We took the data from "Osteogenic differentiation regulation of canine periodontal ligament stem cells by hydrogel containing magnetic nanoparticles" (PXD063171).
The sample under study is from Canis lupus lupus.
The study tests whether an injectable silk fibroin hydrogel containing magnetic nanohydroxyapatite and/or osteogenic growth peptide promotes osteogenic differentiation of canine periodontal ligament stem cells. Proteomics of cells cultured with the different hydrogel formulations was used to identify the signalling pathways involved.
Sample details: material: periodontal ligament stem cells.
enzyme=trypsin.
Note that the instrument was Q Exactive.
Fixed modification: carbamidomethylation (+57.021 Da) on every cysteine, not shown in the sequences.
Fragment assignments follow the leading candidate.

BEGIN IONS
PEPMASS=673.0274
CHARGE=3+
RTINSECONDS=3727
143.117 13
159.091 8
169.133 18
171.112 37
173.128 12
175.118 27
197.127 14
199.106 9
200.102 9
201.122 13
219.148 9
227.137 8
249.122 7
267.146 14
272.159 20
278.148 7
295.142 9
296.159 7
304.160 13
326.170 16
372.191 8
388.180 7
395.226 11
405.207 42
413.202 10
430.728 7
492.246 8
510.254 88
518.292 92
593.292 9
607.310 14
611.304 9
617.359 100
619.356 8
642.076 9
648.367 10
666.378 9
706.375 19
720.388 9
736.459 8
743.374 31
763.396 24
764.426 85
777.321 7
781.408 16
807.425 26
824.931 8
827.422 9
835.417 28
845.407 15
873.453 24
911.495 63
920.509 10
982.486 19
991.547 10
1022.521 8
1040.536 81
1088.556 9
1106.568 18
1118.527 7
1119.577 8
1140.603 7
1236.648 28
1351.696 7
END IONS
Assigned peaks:
y1 175.12
y2 304.16
y3 405.21
y4 518.29
y5 617.36
y6 764.43
y7 911.50
y8 1040.54
y10 1236.65
y14++ 824.93
y15++ 873.45
b2 171.11
b3 272.16
b7 666.38
b8 781.41
b11 1106.57
y3-NH3 388.18
y8-H2O 1022.52
b7-H2O 648.37
b8-H2O 763.40
b11-H2O 1088.56
a2 143.12
int. PV-CO 169.13
int. TV-CO 173.13
int. PV 197.13
int. TP 199.11
int. TV 201.12
int. FF-CO 267.15
int. TPP-H2O 278.15
int. FF 295.14
int. TPP 296.16
int. PVE 326.17
int. PPTV 395.23
int. PTVD 413.20
int. PPTVD 510.25
int. PPTVDP 607.31
First choice: VATPPTVDPVEFFVLTER [confident, 99%]
Elemental formula: C94H145N21O28
Calculated monoisotopic mass: 2016.0568 Da
Precursor mass error: +1.8 ppm
Explained intensity: 75%
Bond coverage: 13 of 17
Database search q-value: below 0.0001
Source protein: Small ribosomal subunit protein mS26 (MRPS26, A0A8P0SBT1)
Residues: 42-59
Organism: Canis lupus